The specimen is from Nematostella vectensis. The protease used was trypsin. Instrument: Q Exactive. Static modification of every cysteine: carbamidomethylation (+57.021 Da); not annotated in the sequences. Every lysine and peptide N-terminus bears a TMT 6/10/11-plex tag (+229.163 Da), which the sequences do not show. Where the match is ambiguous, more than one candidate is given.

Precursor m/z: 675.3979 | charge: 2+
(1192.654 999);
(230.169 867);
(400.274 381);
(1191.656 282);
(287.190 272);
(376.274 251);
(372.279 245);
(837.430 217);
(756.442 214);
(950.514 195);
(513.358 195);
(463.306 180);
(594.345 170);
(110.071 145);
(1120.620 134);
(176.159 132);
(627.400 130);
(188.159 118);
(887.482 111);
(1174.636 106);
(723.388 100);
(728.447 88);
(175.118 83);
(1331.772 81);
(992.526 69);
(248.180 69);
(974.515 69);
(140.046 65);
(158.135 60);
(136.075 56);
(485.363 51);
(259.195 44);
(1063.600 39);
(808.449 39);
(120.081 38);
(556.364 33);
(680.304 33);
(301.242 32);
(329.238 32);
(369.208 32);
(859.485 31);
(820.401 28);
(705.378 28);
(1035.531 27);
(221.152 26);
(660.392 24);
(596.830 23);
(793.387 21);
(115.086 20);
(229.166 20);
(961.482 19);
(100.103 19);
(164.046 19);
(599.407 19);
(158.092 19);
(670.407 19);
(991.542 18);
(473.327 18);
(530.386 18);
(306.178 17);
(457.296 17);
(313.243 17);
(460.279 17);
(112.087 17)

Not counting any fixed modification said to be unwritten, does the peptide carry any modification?
Modifications to report: none.

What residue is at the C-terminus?
K = lysine.

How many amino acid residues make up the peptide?
Residue count: 8.

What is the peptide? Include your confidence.
GIINEMSK
Match probability: 0.99

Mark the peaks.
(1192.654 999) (unknown);
(230.169 867) (whole tag);
(400.274 381) (b2);
(1191.656 282) (unknown);
(287.190 272) (b1);
(376.274 251) (y1);
(372.279 245) (a2);
(837.430 217) (y5);
(756.442 214) (b5);
(950.514 195) (y6);
(513.358 195) (b3);
(463.306 180) (y2);
(594.345 170) (y3);
(110.071 145) (unknown);
(1120.620 134) (unknown);
(176.159 132) (unknown);
(627.400 130) (b4);
(188.159 118) (unknown);
(887.482 111) (b6);
(1174.636 106) (unknown);
(723.388 100) (y4);
(728.447 88) (a5);
(175.118 83) (unknown);
(1331.772 81) (unknown);
(992.526 69) (unknown);
(248.180 69) (unknown);
(974.515 69) (b7);
(140.046 65) (unknown);
(158.135 60) (unknown);
(136.075 56) (unknown);
(485.363 51) (a3);
(259.195 44) (a1);
(1063.600 39) (y7);
(808.449 39) (unknown);
(120.081 38) (unknown);
(556.364 33) (unknown);
(680.304 33) (unknown);
(301.242 32) (unknown);
(329.238 32) (unknown);
(369.208 32) (unknown);
(859.485 31) (a6);
(820.401 28) (y5-NH3);
(705.378 28) (y4-H2O);
(1035.531 27) (unknown);
(221.152 26) (unknown);
(660.392 24) (unknown);
(596.830 23) (unknown);
(793.387 21) (unknown);
(115.086 20) (unknown);
(229.166 20) (unknown);
(961.482 19) (unknown);
(100.103 19) (unknown);
(164.046 19) (unknown);
(599.407 19) (a4);
(158.092 19) (unknown);
(670.407 19) (unknown);
(991.542 18) (unknown);
(473.327 18) (unknown);
(530.386 18) (unknown);
(306.178 17) (unknown);
(457.296 17) (unknown);
(313.243 17) (unknown);
(460.279 17) (unknown);
(112.087 17) (unknown)

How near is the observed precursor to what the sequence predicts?
Referenced to the computed m/z of 675.3968, the error is +1.7 ppm.

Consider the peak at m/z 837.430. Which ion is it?
The ion y5 accounts for m/z 837.430: the last 5 residues (NEMSK), charge 1+.

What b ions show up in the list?
b1, b2, b3, b4, b5, b6 and b7.